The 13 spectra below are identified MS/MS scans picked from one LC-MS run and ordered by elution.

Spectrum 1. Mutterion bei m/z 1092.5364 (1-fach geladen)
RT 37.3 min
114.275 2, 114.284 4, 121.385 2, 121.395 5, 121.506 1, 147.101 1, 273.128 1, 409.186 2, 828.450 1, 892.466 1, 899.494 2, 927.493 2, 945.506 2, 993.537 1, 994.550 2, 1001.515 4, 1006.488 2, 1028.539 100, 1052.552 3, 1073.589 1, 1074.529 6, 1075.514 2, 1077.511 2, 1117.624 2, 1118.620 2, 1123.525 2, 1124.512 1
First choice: AEILQESRM(+15.99)
Confidence: 90%
Mods: oxidation on M9
Formula: C44H77N13O17S
Monoisotopic mass: 1091.5281 Da
Order not shown by the fragments: A1-E2, I3-E6, S7-R8
Identified fragments: 409.19 is y(3), 892.47 is y(7), 899.49 is a(8), 927.49 is b(8), 1028.54 is p-CH4SO, 1074.53 is p-H2O, 1075.51 is p-NH3

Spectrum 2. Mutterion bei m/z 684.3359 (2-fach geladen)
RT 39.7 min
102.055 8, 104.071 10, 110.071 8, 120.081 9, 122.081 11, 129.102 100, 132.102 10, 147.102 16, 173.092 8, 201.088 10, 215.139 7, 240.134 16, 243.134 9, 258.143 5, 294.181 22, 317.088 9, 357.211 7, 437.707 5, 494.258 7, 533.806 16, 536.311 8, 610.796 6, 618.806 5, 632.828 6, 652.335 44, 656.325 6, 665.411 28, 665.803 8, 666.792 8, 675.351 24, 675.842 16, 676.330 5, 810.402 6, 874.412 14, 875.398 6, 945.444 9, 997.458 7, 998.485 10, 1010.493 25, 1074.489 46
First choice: IERM(+15.99)VNDAEKF
Confidence: 90%
Mods: oxidation on M4
Formula: C58H94N16O20S
Monoisotopic mass: 1366.6551 Da
Order not shown by the fragments: I1-E2, R3-D7, K10-F11
Identified fragments: 102.06 is imm E, 120.08 is imm F, 215.14 is a(2), 243.13 is b(2), 294.18 is y(2), 437.71 is b(7)²⁺, 494.26 is y(4), 652.34 is p-CH4SO²⁺, 874.41 is b(7), 945.44 is b(8), 1010.49 is b(9)-CH4SO, 1074.49 is b(9)

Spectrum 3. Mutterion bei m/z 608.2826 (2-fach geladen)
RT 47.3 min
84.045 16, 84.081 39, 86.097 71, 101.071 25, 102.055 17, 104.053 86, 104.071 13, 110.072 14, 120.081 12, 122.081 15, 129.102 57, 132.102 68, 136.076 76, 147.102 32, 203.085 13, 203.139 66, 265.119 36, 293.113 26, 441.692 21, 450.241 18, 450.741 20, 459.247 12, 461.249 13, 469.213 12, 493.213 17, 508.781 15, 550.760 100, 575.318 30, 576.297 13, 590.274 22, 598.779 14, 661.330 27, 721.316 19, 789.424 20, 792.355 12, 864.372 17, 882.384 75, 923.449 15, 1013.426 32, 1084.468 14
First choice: YEKTSGSEMAL
Confidence: 90%
Mods: none
Formula: C51H82N12O20S
Monoisotopic mass: 1214.5489 Da
Order not shown by the fragments: Y1-E2, K3-E8
Identified fragments: 84.05 is imm E-H2O, 84.08 is imm K-NH3, 86.10 is imm L/I, 102.06 is imm E, 104.05 is imm M, 132.10 is y(1), 136.08 is imm Y, 203.09 is int MA, 203.14 is y(2), 265.12 is a(2), 293.11 is b(2), 441.69 is b(8)²⁺, 864.37 is b(8)-H2O, 882.38 is b(8), 923.45 is y(9), 1013.43 is b(9), 1084.47 is b(10)

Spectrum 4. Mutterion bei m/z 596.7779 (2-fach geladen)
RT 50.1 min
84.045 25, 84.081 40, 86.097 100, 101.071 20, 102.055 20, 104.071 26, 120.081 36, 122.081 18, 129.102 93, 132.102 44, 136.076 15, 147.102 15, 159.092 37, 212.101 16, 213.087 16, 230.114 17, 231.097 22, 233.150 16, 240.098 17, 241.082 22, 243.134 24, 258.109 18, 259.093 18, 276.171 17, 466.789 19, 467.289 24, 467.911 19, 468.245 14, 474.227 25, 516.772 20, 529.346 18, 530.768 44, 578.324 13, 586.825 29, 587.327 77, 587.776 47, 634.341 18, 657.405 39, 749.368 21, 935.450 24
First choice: QEWDGKESTI
Confidence: 95%
Mods: none
Formula: C51H77N13O20
Monoisotopic mass: 1191.5408 Da
Order not shown by the fragments: Q1-E2, G5-S8
Identified fragments: 84.05 is imm E-H2O, 84.08 is imm K-NH3, 86.10 is imm L/I, 101.07 is a(1), 102.06 is imm E, 132.10 is y(1), 159.09 is imm W, 230.11 is a(2), 233.15 is y(2), 240.10 is b(2)-H2O, 241.08 is b(2)-NH3, 258.11 is b(2), 587.78 is p-H2O²⁺, 634.34 is y(6), 749.37 is y(7), 935.45 is y(8)

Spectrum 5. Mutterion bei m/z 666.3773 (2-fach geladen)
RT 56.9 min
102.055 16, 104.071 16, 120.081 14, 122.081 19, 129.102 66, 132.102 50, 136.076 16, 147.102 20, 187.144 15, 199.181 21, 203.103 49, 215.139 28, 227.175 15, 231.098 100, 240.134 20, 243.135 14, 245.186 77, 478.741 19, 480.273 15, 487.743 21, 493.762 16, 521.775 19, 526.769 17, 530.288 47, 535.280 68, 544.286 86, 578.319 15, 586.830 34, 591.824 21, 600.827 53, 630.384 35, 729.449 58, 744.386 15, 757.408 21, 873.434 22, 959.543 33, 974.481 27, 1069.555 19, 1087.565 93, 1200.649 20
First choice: KEKTEQETLLL
Confidence: 99%
Mods: none
Formula: C58H102N14O21
Monoisotopic mass: 1330.7344 Da
Order not shown by the fragments: K1-Q6
Identified fragments: 102.06 is imm E, 132.10 is y(1), 187.14 is int TL-CO, 203.10 is int TE-CO, 215.14 is int TL, 227.18 is y(2)-H2O, 231.10 is int TE, 240.13 is b(2)-H2O, 245.19 is y(2), 478.74 is b(8)-H2O²⁺, 487.74 is b(8)²⁺, 535.28 is b(9)-H2O²⁺, 544.29 is b(9)²⁺, 591.82 is b(10)-H2O²⁺, 600.83 is b(10)²⁺, 744.39 is b(6), 873.43 is b(7), 974.48 is b(8), 1069.56 is b(9)-H2O, 1087.57 is b(9), 1200.65 is b(10)

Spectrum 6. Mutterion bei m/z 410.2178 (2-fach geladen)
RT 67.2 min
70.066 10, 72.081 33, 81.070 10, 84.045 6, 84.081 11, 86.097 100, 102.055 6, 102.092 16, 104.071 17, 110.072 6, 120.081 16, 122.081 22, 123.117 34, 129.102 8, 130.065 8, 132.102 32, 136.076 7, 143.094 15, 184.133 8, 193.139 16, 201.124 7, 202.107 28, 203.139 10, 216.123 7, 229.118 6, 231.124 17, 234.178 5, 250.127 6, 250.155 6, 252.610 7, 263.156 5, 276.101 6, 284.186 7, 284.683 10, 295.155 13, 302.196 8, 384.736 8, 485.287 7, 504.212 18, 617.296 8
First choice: VEAGM(+15.99)IAL
Confidence: 98%
Mods: oxidation on M5
Formula: C35H62N8O12S
Monoisotopic mass: 818.4208 Da
Order not shown by the fragments: V1-E2, A3-M5
Identified fragments: 72.08 is imm V, 84.05 is imm E-H2O, 86.10 is imm L/I, 102.06 is imm E, 132.10 is y(1), 201.12 is a(2), 203.14 is y(2), 229.12 is b(2), 276.10 is int AGM(+15.99), 504.21 is b(5), 617.30 is b(6)

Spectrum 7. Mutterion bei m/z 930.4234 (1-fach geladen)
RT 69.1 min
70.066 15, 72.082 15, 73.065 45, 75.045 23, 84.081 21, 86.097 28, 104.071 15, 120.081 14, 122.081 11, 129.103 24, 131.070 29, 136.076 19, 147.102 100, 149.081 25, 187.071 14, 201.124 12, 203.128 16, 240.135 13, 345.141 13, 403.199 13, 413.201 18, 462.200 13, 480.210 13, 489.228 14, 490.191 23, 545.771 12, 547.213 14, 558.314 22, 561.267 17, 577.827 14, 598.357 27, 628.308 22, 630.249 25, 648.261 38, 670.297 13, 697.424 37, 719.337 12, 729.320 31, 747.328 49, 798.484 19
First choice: GEGTYGTVF
Confidence: 90%
Mods: none
Formula: C42H59N9O15
Monoisotopic mass: 929.4131 Da
Order not shown by the fragments: G1-E2, G3-T4, Y5-F9
Identified fragments: 72.08 is imm V, 120.08 is imm F, 136.08 is imm Y, 187.07 is b(2), 345.14 is b(4), 490.19 is b(5)-H2O, 547.21 is b(6)-H2O, 648.26 is b(7)-H2O, 747.33 is b(8)-H2O

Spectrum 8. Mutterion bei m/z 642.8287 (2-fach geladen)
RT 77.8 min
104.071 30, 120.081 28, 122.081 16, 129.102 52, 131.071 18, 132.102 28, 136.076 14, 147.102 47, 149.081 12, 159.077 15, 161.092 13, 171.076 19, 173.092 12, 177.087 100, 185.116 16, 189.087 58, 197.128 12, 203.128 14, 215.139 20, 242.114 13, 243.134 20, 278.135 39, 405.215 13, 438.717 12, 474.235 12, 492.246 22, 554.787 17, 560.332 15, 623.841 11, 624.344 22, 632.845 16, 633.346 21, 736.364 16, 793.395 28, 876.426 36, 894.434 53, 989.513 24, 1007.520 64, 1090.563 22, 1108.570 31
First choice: KEFSPFGTITSA
Confidence: 99%
Mods: none
Formula: C59H89N13O19
Monoisotopic mass: 1283.6398 Da
Order not shown by the fragments: K1-F3, P5-F6, S11-A12
Identified fragments: 120.08 is imm F, 159.08 is y(2)-H2O, 161.09 is int TS-CO, 171.08 is int TS-H2O, 177.09 is y(2), 189.09 is int TS, 197.13 is int TI-H2O, 215.14 is int TI, 278.14 is y(3), 405.22 is b(3), 438.72 is b(8)-H2O²⁺, 474.24 is b(4)-H2O, 492.25 is b(4), 554.79 is b(10)²⁺, 736.36 is b(6), 793.40 is b(7), 876.43 is b(8)-H2O, 894.43 is b(8), 989.51 is b(9)-H2O, 1007.52 is b(9), 1090.56 is b(10)-H2O, 1108.57 is b(10)

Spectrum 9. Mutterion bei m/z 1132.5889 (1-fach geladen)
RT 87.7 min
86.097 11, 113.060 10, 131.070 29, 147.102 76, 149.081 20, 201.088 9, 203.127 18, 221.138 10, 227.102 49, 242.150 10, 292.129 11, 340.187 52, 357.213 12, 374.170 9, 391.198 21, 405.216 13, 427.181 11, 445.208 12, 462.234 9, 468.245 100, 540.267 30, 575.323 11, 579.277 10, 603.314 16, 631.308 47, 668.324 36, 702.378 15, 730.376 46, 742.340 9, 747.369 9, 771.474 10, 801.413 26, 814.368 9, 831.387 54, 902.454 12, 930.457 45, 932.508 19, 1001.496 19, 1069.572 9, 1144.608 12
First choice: AEPELQYVAL
Confidence: 99%
Mods: none
Formula: C52H81N11O17
Monoisotopic mass: 1131.5812 Da
Order not shown by the fragments: A1-E2, P3-E4
Identified fragments: 86.10 is imm L/I, 201.09 is b(2), 340.19 is int PEL, 391.20 is int QYV, 405.22 is int LQY, 427.18 is b(4), 462.23 is int QYVA, 468.25 is int PELQ, 540.27 is b(5), 631.31 is int PELQY, 668.32 is b(6), 730.38 is int PELQYV, 814.37 is b(7)-NH3, 831.39 is b(7), 930.46 is b(8), 932.51 is y(8), 1001.50 is b(9)

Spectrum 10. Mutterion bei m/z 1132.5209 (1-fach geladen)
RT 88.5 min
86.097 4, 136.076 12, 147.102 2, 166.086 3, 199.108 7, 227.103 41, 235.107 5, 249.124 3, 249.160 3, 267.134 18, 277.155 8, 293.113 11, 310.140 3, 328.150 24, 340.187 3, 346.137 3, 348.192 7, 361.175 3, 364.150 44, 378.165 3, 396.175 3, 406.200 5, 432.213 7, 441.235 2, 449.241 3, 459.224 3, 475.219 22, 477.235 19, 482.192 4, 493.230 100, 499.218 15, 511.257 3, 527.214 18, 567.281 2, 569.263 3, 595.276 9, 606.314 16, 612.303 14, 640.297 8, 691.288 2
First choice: YEAYLPETF
Confidence: 99%
Mods: none
Formula: C55H73N9O17
Monoisotopic mass: 1131.5124 Da
Order not shown by the fragments: Y1-E2
Identified fragments: 86.10 is imm L/I, 136.08 is imm Y, 166.09 is y(1), 199.11 is int PE-CO, 227.10 is int PE, 235.11 is int AY, 249.12 is y(2)-H2O, 249.16 is int YL-CO, 267.13 is y(2), 277.16 is int YL, 293.11 is b(2), 310.14 is int PET-H2O, 328.15 is int PET, 340.19 is int LPE, 348.19 is int AYL, 364.15 is b(3), 378.17 is y(3)-H2O, 396.18 is y(3), 441.24 is int LPET, 475.22 is y(4)-H2O, 477.24 is int EAYL, 493.23 is y(4), 499.22 is a(4), 527.21 is b(4), 606.31 is y(5), 612.30 is a(5), 640.30 is b(5)

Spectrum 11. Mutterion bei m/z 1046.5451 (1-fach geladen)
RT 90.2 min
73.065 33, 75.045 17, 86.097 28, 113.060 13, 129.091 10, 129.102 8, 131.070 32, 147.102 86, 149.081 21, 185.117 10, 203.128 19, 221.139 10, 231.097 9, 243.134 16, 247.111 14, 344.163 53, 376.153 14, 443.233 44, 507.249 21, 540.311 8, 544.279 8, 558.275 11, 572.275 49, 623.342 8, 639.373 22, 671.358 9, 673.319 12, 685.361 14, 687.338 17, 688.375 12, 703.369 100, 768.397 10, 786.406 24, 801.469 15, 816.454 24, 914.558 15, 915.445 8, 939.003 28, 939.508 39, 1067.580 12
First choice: TELPVM(+15.99)VEL
Confidence: 99%
Mods: oxidation on M6
Formula: C46H79N9O16S
Monoisotopic mass: 1045.5365 Da
Order not shown by the fragments: T1-E2, P4-V5
Identified fragments: 86.10 is imm L/I, 231.10 is b(2), 243.13 is y(2)-H2O, 344.16 is int PVM(+15.99), 376.15 is int M(+15.99)VE, 443.23 is int PVM(+15.99)V, 507.25 is y(4), 572.28 is int PVM(+15.99)VE, 623.34 is b(6)-CH4SO, 639.37 is y(6)-CH4SO, 685.36 is y(6)-H2O, 687.34 is b(6), 703.37 is y(6), 768.40 is b(7)-H2O, 786.41 is b(7), 816.45 is y(7), 915.45 is b(8)

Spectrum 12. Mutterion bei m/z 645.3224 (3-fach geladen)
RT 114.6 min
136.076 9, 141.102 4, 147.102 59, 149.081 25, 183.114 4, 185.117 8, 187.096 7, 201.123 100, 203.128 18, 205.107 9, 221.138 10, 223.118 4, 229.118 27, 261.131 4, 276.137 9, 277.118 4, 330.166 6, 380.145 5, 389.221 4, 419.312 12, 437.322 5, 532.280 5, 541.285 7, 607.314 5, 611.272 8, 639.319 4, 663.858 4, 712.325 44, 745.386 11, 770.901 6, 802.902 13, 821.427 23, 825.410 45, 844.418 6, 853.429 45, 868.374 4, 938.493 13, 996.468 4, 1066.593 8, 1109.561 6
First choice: DLTDYLM(+15.99)KILTERGYS
Confidence: 99%
Mods: oxidation on M7
Formula: C85H136N20O29S
Monoisotopic mass: 1932.9503 Da
Order not shown by the fragments: D1-L2, E12-S16
Identified fragments: 136.08 is imm Y, 201.12 is a(2), 229.12 is b(2), 276.14 is int M(+15.99)K, 330.17 is b(3), 380.15 is int TDY, 389.22 is int LM(+15.99)K, 607.31 is y(10)²⁺, 611.27 is y(5), 639.32 is p-H2O³⁺, 663.86 is y(11)²⁺, 712.33 is y(6), 745.39 is y(12)²⁺, 770.90 is y(13)-CH4SO²⁺, 802.90 is y(13)²⁺, 821.43 is y(14)-CH4SO²⁺, 825.41 is y(7), 844.42 is y(14)-H2O²⁺, 853.43 is y(14)²⁺, 868.37 is b(7), 938.49 is y(8), 996.47 is b(8), 1066.59 is y(9), 1109.56 is b(9)

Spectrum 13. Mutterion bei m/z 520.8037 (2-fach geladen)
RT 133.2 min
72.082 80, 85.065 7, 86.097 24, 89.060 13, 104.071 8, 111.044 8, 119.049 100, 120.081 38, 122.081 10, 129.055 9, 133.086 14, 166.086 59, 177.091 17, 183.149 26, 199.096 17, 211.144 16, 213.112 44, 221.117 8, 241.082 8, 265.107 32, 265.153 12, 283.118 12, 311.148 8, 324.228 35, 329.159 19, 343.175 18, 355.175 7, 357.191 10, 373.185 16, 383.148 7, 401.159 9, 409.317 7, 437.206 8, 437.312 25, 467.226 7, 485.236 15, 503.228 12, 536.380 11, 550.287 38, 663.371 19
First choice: (-17.03)-QEVPIIIVF
Confidence: 90%
Other contenders: FSTTLLIVF, probability 10%
Mods: cyclisation to pyroglutamate on the N-terminus
Formula: C52H81N9O13
Monoisotopic mass: 1039.5954 Da
Order not shown by the fragments: Q1-E2, V3-P4
Identified fragments under the best match: 72.08 is imm V, 86.10 is imm L/I, 120.08 is imm F, 166.09 is y(1), 241.08 is b(2), 265.15 is y(2), 324.23 is int PII, 437.21 is b(4), 437.31 is int PIII, 536.38 is int PIIIV, 550.29 is b(5), 663.37 is b(6)

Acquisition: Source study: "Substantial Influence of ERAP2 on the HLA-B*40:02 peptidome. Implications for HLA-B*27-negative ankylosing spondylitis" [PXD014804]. organism=Homo sapiens. The workflow contained no protease digestion step. Fragmentation was carried out by HCD, with Q Exactive as the instrument.